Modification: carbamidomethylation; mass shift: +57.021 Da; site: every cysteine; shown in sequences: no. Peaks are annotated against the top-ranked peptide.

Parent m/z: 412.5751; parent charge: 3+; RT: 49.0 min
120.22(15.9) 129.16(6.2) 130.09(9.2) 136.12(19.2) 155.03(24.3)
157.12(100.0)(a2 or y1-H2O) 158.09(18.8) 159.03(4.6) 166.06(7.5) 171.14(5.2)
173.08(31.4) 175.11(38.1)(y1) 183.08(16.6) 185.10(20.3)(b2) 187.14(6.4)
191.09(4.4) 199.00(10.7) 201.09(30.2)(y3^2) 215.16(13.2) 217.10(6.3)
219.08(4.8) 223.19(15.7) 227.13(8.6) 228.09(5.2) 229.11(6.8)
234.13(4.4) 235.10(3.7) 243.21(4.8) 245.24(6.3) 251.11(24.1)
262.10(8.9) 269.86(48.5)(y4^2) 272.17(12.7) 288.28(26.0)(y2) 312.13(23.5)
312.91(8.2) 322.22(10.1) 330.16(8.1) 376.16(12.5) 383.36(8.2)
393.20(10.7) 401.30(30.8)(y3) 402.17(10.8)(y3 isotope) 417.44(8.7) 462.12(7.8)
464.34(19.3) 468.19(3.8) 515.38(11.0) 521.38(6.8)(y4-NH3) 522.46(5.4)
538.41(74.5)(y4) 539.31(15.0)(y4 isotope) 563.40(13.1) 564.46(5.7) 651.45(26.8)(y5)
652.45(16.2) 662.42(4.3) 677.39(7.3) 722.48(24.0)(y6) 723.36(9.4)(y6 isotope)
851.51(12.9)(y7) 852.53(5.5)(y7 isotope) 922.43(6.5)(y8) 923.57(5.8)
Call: ALEAEAIHIIR (0.99)
Modified residues: none
Calculated mass: 1234.7034 Da
Cleavages seen: 9 of 10

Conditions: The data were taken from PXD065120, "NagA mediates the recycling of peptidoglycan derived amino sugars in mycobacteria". The sample was obtained from Mycolicibacterium smegmatis. Recorded for this sample: material: whole cells; medium: Middlebrook 7H9; time: mid-exponential phase (OD600 0.8); genotype: nagA deletion mutant. Protein cleavage by trypsin. Instrument for these spectra: Orbitrap Fusion. Low-resolution MS/MS; allow 0.5 m/z on fragment masses.